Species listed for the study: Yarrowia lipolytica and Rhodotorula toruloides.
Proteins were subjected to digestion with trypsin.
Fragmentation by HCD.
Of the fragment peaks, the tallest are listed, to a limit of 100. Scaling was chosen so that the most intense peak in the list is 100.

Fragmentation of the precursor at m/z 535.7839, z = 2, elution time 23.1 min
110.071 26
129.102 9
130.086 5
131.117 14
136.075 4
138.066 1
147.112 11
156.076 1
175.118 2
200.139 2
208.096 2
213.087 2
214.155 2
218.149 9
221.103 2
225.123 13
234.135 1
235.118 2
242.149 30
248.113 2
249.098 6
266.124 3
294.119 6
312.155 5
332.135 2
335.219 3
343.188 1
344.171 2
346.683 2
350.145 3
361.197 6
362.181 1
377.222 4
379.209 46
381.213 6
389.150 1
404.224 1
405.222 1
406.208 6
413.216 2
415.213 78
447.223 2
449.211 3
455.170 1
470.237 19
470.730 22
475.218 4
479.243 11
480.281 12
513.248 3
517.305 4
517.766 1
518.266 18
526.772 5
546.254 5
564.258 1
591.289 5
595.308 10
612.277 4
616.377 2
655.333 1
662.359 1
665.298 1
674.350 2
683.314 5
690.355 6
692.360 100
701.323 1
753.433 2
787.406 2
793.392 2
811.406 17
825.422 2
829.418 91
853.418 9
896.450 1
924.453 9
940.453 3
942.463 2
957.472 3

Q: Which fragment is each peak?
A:
ion	m/z
y6	692.360
y7	829.418
y7 2+	415.213
b3	379.209
b2	242.149
imm(H)	110.071
y8-NH3 2+	470.730
y8-H2O 2+	470.237
y7-H2O	811.406
b2-NH3	225.123
y4	480.281
y1	147.112
y8 2+	479.243
y5	595.308
b7	853.418
y2	218.149
y1-H2O	129.102
b8	924.453
y7-H2O 2+	406.208
y3	381.213
b6	690.355
b3-H2O	361.197
internal PDVYA	546.254
y1-NH3	130.086
internal PDV	312.155
b5	591.289
internal PDVY	475.218
imm(Y)	136.075
y8-NH3	940.453
internal HPDV	449.211
internal QH	266.124
internal HPD	350.145
y8	957.472
internal HP	235.118
a7	825.422
a2	214.155
y2-H2O	200.139
y6-H2O	674.350
internal PD	213.087
y6 2+	346.683
a6	662.359
b3-NH3	362.181

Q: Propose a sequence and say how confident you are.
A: IQHPDVYAK
Confidence: high

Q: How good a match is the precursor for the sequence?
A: The error is -2.2 ppm relative to the theoretical m/z of 535.7851.